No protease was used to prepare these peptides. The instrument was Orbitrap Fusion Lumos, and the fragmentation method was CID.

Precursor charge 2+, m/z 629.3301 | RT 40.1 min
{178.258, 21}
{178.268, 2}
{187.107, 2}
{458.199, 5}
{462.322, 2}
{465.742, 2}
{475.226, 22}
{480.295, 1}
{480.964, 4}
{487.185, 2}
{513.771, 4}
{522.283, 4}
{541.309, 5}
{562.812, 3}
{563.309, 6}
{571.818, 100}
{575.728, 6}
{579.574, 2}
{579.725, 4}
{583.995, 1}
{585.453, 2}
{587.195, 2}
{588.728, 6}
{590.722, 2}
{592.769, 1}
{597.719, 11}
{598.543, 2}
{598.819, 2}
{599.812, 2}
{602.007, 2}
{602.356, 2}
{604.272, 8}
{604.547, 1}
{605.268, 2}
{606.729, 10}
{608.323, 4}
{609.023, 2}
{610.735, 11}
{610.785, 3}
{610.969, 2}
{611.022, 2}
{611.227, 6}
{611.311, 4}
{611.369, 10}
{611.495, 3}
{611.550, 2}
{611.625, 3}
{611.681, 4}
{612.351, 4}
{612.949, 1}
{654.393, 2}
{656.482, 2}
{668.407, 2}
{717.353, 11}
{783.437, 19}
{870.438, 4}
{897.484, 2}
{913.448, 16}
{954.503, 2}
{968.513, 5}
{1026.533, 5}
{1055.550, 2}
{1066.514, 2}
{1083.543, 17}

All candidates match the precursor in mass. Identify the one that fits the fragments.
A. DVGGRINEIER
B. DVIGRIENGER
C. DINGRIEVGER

DVIGRIENGER, choice B. How many b and y ions does each candidate match? 4 for A, 12 for B and 4 for C.

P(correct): 0.99
Assignments: a2 187.107 | y4-NH3 458.199 | y8++ 465.742 | y4 475.226 | y9-NH3++ 513.771 | y9++ 522.283 | b5 541.309 | y10-H2O++ 562.812 | y10-NH3++ 563.309 | y10++ 571.818 | y5 604.272 | b6 654.393 | y6 717.353 | b7 783.437 | b8 897.484 | y8-NH3 913.448 | b9 954.503 | y9-NH3 1026.533 | a10 1055.550 | b10-NH3 1066.514 | b10 1083.543